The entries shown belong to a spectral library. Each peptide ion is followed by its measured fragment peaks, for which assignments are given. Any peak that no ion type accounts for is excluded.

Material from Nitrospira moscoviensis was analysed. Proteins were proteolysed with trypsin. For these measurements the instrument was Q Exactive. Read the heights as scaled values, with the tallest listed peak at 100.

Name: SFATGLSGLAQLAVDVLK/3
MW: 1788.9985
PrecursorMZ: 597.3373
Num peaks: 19
129.101 30 y1-H2O
130.085 18 y1-NH3
147.112 28 y1
207.112 100 a2
235.106 35 b2
258.145 11 GLS internal
260.196 14 y2
286.139 17 AVD internal
306.145 11 b3
359.263 11 y3
399.223 11 LAVD internal
474.295 21 y4
573.362 18 y5
644.396 40 y6
703.335 9 b8-H2O
757.480 23 y7
816.419 10 b9-H2O
834.446 9 b9
868.513 13 y8-NH3
Assignment confidence: near certain, 99%